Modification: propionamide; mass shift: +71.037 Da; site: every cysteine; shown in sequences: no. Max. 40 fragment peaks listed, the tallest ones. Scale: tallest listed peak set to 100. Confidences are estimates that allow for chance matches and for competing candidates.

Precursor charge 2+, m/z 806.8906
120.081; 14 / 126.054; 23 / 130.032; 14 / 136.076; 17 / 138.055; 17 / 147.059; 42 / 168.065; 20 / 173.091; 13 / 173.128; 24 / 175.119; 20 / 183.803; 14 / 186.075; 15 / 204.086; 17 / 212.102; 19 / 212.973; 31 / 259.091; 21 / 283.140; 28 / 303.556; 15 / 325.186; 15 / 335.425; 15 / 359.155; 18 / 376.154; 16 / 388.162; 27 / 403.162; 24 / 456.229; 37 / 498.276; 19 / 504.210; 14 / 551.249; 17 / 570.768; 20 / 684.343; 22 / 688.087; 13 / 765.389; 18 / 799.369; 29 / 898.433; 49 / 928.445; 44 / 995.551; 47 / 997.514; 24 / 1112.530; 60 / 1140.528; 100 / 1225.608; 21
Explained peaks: 175.119 is y1 | 456.229 is y4 | 684.343 is y6 | 799.369 is y7 | 898.433 is y8 | 997.514 is y9 | 1112.530 is y10 | 1225.608 is y11 | 388.162 is b3 | 1140.528 is b10-NH3 | 403.162 is internal CID
Hits:
  VNCIDVVDLDGSHR, firm, 99%
Modified residues: only the fixed ones; Elemental formula: C66H109N21O24S; Precursor mass error: -0.5 ppm; Intensity explained: 41%; Bond coverage: 8 of 13; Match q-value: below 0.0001; Protein: Low-density lipoprotein receptor-related protein 2 (LRP2, F1N6H1); Observed mass: 1611.767 Da; Order not fixed by the main ion series: V1-C3, L9-D10, G11-H13

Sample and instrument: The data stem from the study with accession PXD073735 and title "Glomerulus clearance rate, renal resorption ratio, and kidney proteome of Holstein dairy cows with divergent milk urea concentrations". The sample is from Bos taurus. Protein digestion was performed with trypsin. The mass spectrometer used for acquisition was Q Exactive HF.